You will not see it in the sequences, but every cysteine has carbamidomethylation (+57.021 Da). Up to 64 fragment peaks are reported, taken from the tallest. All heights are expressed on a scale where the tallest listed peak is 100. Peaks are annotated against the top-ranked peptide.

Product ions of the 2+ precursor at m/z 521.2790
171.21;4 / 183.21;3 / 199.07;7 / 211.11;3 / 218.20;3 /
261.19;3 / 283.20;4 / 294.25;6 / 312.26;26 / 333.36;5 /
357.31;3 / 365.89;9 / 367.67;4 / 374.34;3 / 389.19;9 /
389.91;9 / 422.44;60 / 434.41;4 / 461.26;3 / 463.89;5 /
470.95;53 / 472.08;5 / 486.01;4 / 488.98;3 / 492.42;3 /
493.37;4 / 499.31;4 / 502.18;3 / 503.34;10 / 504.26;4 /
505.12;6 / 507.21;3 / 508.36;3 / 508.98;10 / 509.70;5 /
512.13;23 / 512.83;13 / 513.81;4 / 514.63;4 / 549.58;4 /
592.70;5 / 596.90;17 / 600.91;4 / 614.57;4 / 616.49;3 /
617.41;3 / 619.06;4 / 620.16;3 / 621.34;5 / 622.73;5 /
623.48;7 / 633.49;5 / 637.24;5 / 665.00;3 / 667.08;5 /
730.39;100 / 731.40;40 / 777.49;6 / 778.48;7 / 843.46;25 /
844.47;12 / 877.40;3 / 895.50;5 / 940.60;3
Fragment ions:
171.21: a2
199.07: b2
294.25: b3-H2O
312.26: b3
333.36: y2
365.89: y5++
422.44: y6++
470.95: y7++
512.13: precursor-H2O++
730.39: y5
731.40: y5 iso1
843.46: y6
844.47: y6 iso1
877.40: b7-H2O
895.50: b7
940.60: y7
ID: TPLPNWWK
How sure: 0.99
Other possibilities: none in contention
Mods: none
Bond coverage: 5 of 7
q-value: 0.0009
Observed mass: 1040.543 Da
Stretches of unproven order: P4-W6

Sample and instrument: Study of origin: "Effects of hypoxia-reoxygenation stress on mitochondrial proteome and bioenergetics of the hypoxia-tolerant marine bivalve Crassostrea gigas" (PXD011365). Sample from Magallana gigas. Recorded for this sample: material: gill mitochondria; extract: phosphoprotein-enriched mitochondrial proteins. Cleavage enzyme: trypsin. Fragment tolerance: 0.5 m/z.